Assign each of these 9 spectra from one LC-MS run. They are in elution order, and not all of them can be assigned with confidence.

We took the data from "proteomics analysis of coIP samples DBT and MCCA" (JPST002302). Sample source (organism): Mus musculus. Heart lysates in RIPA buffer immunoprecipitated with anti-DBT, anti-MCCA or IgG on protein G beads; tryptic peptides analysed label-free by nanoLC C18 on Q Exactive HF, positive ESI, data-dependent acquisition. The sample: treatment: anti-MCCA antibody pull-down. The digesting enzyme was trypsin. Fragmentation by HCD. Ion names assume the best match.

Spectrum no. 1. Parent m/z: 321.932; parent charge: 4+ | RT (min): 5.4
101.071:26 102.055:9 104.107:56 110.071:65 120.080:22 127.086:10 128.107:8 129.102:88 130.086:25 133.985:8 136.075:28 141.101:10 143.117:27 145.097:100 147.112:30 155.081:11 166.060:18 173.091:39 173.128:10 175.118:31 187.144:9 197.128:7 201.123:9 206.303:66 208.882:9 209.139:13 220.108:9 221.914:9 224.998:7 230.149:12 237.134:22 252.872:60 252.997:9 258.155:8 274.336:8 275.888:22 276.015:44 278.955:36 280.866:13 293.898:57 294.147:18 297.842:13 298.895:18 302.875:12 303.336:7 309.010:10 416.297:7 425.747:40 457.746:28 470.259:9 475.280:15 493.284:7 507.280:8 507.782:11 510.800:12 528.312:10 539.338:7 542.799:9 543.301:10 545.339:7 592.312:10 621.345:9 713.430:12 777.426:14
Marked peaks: 147.11 (y1 +K), 294.15 (y2 +M(ox)), 592.31 (y5 +ANI), 777.43 (y6 +K(cam)), 457.75 (y7++ +H), 507.28 (y8++ +V), 542.80 (y9++ +A), 201.12 (b2 +VT), 129.10 (y1-H2O), 130.09 (y1-NH3), 230.15 (y2-CH4SO), 528.31 (y5-CH4SO), 713.43 (y6-CH4SO), 425.75 (y7-CH4SO++), 475.28 (y8-CH4SO++), 510.80 (y9-CH4SO++), 173.13 (a2), 110.07 (imm(H)), 543.30 (y9++ M+1)
Suggested sequence: VTAVHK(cam)ANIM(ox)K 70% or another sequence or form 30%

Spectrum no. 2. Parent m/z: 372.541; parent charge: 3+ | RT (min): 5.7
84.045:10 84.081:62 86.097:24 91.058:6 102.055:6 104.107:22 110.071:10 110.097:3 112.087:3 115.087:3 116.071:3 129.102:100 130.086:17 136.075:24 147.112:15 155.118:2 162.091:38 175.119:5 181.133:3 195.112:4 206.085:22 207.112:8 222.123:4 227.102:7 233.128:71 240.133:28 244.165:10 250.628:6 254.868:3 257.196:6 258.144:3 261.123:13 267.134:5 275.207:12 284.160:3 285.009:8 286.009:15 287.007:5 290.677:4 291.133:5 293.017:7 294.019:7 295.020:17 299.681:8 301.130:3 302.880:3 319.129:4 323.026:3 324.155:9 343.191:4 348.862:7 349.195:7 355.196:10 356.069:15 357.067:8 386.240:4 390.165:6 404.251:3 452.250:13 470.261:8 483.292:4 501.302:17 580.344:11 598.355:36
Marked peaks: 147.11 (y1 +K), 275.21 (y2 +K), 404.25 (y3 +E), 501.30 (y4 +P), 598.36 (y5 +P), 299.68 (y5++), 261.12 (b2 +(+26)-AY), 390.17 (b3 +E), 129.10 (y1-H2O), 130.09 (y1-NH3), 257.20 (y2-H2O), 386.24 (y3-H2O), 483.29 (y4-H2O), 580.34 (y5-H2O), 290.68 (y5-H2O++), 250.63 (b4-H2O++), 233.13 (a2), 324.16 (PPE internal), 355.20 (EKP internal), 452.25 (EKPP internal), 84.05 (imm(E-H2O)), 84.08 (imm(K-NH3)), 102.06 (imm(E)), 136.08 (imm(Y))
Suggested sequence: (+26)-AYEKPPEKK 90%
PTMs: an acetaldehyde adduct on the N-terminus
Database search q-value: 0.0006

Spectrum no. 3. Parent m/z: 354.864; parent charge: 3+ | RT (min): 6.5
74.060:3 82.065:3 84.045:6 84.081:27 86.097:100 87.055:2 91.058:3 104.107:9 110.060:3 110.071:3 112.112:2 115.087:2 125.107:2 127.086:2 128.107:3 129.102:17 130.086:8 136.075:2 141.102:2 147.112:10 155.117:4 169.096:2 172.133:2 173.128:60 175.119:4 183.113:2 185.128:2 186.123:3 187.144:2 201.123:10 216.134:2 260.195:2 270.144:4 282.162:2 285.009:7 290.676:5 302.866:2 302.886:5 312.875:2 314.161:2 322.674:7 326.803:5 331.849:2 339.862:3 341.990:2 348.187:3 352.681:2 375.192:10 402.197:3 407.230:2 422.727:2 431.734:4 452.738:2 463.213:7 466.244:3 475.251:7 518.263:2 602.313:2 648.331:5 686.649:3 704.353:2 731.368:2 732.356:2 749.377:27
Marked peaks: 147.11 (y1 +K), 74.06 (y1++), 348.19 (y3 +NS), 463.21 (y4 +D), 648.33 (y5 +K(cam)), 749.38 (y6 +T), 375.19 (y6++), 431.73 (y7++ +I), 475.25 (y8++ +S), 201.12 (b2 +LS), 129.10 (y1-H2O), 130.09 (y1-NH3), 216.13 (y2-H2O), 731.37 (y6-H2O), 732.36 (y6-NH3), 422.73 (y7-H2O++), 466.24 (y8-H2O++), 183.11 (b2-H2O), 173.13 (a2), 402.20 (TK(cam)D internal), 84.08 (imm(K-NH3)), 86.10 (imm(L/I)), 87.06 (imm(N))
Suggested sequence: LSITK(cam)DNSK 75% or another sequence or form 25%

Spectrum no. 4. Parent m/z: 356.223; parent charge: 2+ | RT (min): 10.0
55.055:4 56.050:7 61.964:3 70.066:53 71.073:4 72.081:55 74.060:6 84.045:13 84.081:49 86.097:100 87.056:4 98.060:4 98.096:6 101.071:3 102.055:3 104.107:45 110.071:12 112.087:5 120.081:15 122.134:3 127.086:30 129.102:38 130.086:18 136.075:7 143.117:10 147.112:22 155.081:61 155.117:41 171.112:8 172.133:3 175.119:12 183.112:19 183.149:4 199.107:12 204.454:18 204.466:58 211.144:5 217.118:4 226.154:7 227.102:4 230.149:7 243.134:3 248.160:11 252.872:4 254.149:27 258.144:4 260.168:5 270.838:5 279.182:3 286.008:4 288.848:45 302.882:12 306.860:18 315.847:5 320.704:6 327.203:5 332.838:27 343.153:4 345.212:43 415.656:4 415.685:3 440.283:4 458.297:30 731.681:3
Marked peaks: 147.11 (y1 +K), 248.16 (y2 +T), 345.21 (y3 +P), 458.30 (y4 +L), 98.06 (b1 +(+26)-A), 155.08 (b2 +G), 254.15 (b3 +V), 129.10 (y1-H2O), 130.09 (y1-NH3), 230.15 (y2-H2O), 327.20 (y3-H2O), 440.28 (y4-H2O), 127.09 (a2), 226.15 (a3), 171.11 (PT-CO internal), 183.15 (LP-CO internal), 199.11 (PT internal), 211.14 (LP internal), 70.07 (imm(P)), 72.08 (imm(V)), 74.06 (imm(T)), 84.08 (imm(K-NH3)), 86.10 (imm(L/I))
Suggested sequence: (+26)-AGVLPTK 85% or another sequence or form 15%
PTMs: an acetaldehyde adduct on the N-terminus
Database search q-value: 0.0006

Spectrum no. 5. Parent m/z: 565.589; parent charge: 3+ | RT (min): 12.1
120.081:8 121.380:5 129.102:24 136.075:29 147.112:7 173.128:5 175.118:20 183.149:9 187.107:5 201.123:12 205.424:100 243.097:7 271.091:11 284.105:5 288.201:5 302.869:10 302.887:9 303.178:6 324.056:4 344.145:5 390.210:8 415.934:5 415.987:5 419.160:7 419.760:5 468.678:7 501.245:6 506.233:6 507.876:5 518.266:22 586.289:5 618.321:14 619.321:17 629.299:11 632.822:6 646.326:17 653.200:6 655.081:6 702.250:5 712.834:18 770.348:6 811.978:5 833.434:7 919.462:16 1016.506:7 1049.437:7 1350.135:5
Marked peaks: 175.12 (y1 +R), 303.18 (y2 +Q), 518.27 (y4 +SQ), 646.33 (y5 +Q), 632.82 (y10++), 712.83 (y11++ +C(cam)), 770.35 (y12++ +D), 271.09 (b2 +(+26)-ED), 702.25 (b5 +C(cam)DR), 468.68 (b7++ +YA), 1049.44 (b8 +L), 501.25 (y4-NH3), 629.30 (y5-NH3), 243.10 (a2), 506.23 (DRYA internal), 136.08 (imm(Y))
Suggested sequence: (+26)-EDC(cam)DRYALQSQQR 85% or another sequence or form 15%
PTMs: an acetaldehyde adduct on the N-terminus and carbamidomethylation on C3
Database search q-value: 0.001

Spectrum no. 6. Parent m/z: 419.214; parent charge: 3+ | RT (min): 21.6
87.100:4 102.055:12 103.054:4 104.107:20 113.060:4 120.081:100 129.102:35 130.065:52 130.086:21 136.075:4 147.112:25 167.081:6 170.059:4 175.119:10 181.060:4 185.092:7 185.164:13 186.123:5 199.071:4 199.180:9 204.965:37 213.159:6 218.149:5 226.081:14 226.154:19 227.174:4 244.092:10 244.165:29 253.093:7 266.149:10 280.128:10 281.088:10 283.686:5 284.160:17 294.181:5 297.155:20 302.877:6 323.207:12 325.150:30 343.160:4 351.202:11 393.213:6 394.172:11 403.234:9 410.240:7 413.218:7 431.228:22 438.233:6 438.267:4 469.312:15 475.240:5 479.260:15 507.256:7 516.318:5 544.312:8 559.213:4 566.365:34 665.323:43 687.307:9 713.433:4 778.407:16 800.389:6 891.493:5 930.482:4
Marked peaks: 147.11 (y1 +K), 294.18 (y2 +F), 351.20 (y3 +G), 479.26 (y5 +GA), 687.31 (y7 +GE(na)), 800.39 (y8 +I), 244.09 (b2 +EN), 343.16 (b3 +V), 129.10 (y1-H2O), 130.09 (y1-NH3), 226.08 (b2-H2O), 325.15 (b3-H2O), 438.23 (b4-H2O), 102.06 (a1), 120.08 (imm(F))
Suggested sequence: ENVLIGEGAGFK + a sodium ion in place of a proton (+21.982 Da) (site open) 90%

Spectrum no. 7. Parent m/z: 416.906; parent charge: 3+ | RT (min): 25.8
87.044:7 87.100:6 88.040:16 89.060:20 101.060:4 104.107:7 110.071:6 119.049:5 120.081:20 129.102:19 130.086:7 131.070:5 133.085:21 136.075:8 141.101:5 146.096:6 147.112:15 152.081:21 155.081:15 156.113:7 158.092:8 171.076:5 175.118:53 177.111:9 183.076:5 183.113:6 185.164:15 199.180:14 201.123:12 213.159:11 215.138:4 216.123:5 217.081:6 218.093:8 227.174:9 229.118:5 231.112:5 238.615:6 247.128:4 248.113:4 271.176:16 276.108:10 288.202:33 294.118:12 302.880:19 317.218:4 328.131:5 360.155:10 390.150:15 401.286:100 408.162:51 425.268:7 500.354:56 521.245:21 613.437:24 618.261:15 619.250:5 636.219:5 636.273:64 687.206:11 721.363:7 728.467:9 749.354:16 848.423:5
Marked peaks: 175.12 (y1 +R), 288.20 (y2 +I), 401.29 (y3 +I), 500.35 (y4 +V), 613.44 (y5 +L), 728.47 (y6 +D), 294.12 (b2 +(ac)-HN), 408.16 (b3 +N), 521.25 (b4 +L), 636.27 (b5 +D), 749.35 (b6 +L), 848.42 (b7 +V), 158.09 (y1-NH3), 271.18 (y2-NH3), 276.11 (b2-H2O), 390.15 (b3-H2O), 618.26 (b5-H2O), 619.25 (b5-NH3), 152.08 (a1), 721.36 (a6), 185.16 (LV-CO internal), 199.18 (II-CO internal), 201.12 (LD-CO internal), 213.16 (LV internal), 227.17 (II internal), 229.12 (LD internal), 88.04 (imm(D)), 110.07 (imm(H))
Suggested sequence: (ac)-HNNLDLVIIR 85% or another sequence or form 15%
PTMs: acetylation on the N-terminus
Chemical formula: C55H93N17O16
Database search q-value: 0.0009

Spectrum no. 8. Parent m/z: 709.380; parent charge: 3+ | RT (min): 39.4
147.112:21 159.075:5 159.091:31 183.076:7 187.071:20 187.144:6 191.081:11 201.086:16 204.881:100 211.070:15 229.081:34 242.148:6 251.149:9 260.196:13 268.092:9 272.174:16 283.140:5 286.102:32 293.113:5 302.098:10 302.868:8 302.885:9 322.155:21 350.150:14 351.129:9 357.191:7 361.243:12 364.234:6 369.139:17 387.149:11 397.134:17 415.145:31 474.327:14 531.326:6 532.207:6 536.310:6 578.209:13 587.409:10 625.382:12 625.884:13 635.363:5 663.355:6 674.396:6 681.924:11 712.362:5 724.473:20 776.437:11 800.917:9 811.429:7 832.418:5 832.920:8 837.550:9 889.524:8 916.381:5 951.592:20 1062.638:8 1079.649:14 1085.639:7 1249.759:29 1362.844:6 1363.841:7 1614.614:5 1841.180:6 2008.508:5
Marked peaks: 147.11 (y1 +K), 260.20 (y2 +L), 361.24 (y3 +T), 474.33 (y4 +L), 587.41 (y5 +L), 724.47 (y6 +H), 837.55 (y7 +L), 951.59 (y8 +N), 1079.65 (y9 +Q), 1249.76 (y11 +GL), 625.38 (y11++), 1362.84 (y12 +L), 681.92 (y12++), 229.08 (b2 +(ac)-AD), 286.10 (b3 +G), 415.15 (b4 +E), 578.21 (b5 +Y), 531.33 (y9-H2O++), 211.07 (b2-H2O), 268.09 (b3-H2O), 397.13 (b4-H2O), 916.38 (b8-H2O), 201.09 (a2), 387.15 (a4), 159.08 (GE-CO internal), 187.07 (GE internal), 242.15 (LQ internal), 251.15 (LH internal), 293.11 (EY internal), 302.10 (DGE internal), 322.16 (YW-CO internal), 350.15 (YW internal), 357.19 (WLG internal), 364.23 (LHL internal), 159.09 (imm(W)), 625.88 (y11++ M+1), 1363.84 (y12 M+1)
Suggested sequence: (ac)-ADGEYWLGLQNLHLLTLK 85% or another sequence or form 15%
PTMs: acetylation on the N-terminus
Chemical formula: C99H152N24O28
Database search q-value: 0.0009

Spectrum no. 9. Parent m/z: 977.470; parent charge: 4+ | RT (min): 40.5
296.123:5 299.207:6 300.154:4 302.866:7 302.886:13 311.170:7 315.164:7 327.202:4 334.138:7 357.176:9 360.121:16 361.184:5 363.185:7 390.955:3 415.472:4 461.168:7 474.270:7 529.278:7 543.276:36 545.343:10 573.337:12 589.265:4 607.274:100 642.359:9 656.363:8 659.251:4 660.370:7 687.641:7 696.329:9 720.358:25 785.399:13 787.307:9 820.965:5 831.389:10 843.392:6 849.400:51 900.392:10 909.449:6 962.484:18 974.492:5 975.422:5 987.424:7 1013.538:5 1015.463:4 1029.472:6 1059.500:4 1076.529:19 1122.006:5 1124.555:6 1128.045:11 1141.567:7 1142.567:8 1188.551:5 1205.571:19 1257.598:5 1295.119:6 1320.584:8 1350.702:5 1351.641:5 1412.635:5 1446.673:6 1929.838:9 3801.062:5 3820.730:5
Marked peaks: 363.19 (y3 +DTK), 607.27 (y5 +PM(ox)), 720.36 (y6 +L), 849.40 (y7 +E), 962.48 (y8 +I), 1076.53 (y9 +N), 1205.57 (y10 +E), 573.34 (b6), 660.37 (b7 +S), 1446.67 (b14), 1128.05 (b21++), 543.28 (y5-CH4SO), 589.27 (y5-H2O), 656.36 (y6-CH4SO), 785.40 (y7-CH4SO), 831.39 (y7-H2O), 1059.50 (y9-NH3), 1141.57 (y10-CH4SO), 1188.55 (y10-NH3), 642.36 (b7-H2O), 545.34 (a6), 300.15 (GEI internal), 315.16 (GGLS internal), 327.20 (VGGL internal), 334.14 (FGE internal), 357.18 (IEN internal), 360.12 (PM(ox)D internal), 361.18 (FVGG internal), 461.17 (PM(ox)DT internal), 659.25 (PDTSEE internal), 1142.57 (y10-CH4SO M+1)
Suggested sequence: VFVGGLSPDTSEEQIKEYFGAFGEIENIELPM(ox)DTK selected as M+1 70% or VFVGGLSPDTSEEQ(deam)IKEYFGAFGEIENIELPM(ox)DTK 5% or another sequence or form 25%
A deamidated peptide is hard to tell from a heavier isotope of the unmodified one.